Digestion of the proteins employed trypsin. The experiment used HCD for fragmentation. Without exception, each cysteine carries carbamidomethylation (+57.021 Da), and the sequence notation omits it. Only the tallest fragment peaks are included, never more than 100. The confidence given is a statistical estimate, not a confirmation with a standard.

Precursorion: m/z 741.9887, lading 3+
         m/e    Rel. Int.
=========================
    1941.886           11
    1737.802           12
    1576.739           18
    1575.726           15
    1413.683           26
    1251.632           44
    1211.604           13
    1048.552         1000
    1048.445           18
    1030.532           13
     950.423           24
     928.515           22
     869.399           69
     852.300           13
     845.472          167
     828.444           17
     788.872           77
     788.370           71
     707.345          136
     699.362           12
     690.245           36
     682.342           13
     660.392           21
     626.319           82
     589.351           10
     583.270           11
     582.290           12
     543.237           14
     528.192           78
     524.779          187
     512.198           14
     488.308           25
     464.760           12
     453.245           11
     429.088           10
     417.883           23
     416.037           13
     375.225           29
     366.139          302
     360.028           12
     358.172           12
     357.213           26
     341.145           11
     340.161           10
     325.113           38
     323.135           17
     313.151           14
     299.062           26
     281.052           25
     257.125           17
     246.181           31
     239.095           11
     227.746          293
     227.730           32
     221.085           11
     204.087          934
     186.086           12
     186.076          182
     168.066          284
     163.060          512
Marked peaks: [(168.066, "oxonium HexNAc-2H2O"), (186.076, "oxonium HexNAc-H2O"), (186.086, "b2"), (204.087, "oxonium HexNAc"), (246.181, "y2"), (257.125, "b3"), (340.161, "b4-H2O"), (341.145, "b4-NH3"), (357.213, "y3-H2O"), (358.172, "b4"), (366.139, "oxonium HexHexNAc"), (375.225, "y3"), (417.883, "Y2 3+"), (453.245, "b5-H2O"), (488.308, "y4"), (524.779, "Y1 2+"), (528.192, "oxonium Hex2HexNAc"), (582.290, "b6-H2O"), (583.270, "b6-NH3"), (589.351, "y5"), (626.319, "Y2 2+"), (660.392, "y6"), (682.342, "b7-NH3"), (699.362, "b7"), (707.345, "Y3 2+"), (788.370, "Y4 2+"), (788.872, "Y4 2+ isotope"), (845.472, "Y0"), (869.399, "Y5 2+"), (1048.552, "Y1"), (1251.632, "Y2"), (1413.683, "Y3"), (1575.726, "Y4"), (1576.739, "Y4 isotope"), (1737.802, "Y5")]
What it could be: {"ANATIEVK carrying about 1378 Da of N-glycan of unsettled composition": "very likely, 90%"}